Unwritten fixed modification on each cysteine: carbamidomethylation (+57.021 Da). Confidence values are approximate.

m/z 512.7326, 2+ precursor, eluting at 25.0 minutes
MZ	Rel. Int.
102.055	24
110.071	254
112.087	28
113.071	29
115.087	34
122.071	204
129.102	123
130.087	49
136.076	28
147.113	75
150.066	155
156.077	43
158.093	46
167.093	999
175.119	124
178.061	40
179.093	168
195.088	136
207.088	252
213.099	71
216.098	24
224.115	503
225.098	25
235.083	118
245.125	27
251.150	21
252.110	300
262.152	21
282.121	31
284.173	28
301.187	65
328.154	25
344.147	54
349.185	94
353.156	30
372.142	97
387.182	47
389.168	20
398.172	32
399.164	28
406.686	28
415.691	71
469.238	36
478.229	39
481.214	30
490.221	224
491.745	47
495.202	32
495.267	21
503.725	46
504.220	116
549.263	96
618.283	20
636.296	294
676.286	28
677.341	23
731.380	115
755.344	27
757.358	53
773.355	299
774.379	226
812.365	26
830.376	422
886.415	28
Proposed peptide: GHGHSAESSR
Est. probability: 99%
Modifications: none | Mass error: +2.4 ppm | Explained intensity: 66% | Bonds covered: 8 of 9 | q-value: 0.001 | Source protein: Filaggrin (FLG, P20930) | Cleavage: one end was not made by the enzyme | Order taken from the database: G1-H2
Assignments: 102.055 is Imm-E | 110.071 is Imm-H | 112.087 is Imm-R-NH3 | 158.093 is y1-NH3+ | 167.093 is a2+ | 175.119 is y1+ | 195.088 is b2+ | 207.088 is internal-HS-H2O | 224.115 is a3+ | 225.098 is internal-HS | 245.125 is y2-NH3+ | 252.110 is b3+ | 262.152 is y2+ | 282.121 is internal-GHS | 349.185 is y3+ | 353.156 is internal-GHSA | 387.182 is y7++ | 389.168 is b4+ | 406.686 is y8-H2O++ | 415.691 is y8++ | 478.229 is y4+ | 503.725 is precursor-H2O++ | 504.220 is precursor-NH3++ | 549.263 is y5+ | 618.283 is y6-H2O+ | 636.296 is y6+ | 676.286 is b7+ | 755.344 is y7-H2O+ | 773.355 is y7+ | 812.365 is y8-H2O+ | 830.376 is y8+

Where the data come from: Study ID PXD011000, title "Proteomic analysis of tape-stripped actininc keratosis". The sample derives from Homo sapiens. Recorded for this sample: material: skin stratum corneum (tape strip); clinical group: actinic keratosis lesion. Proteolytic enzyme: trypsin. How were the spectra acquired? On Q Exactive, using HCD.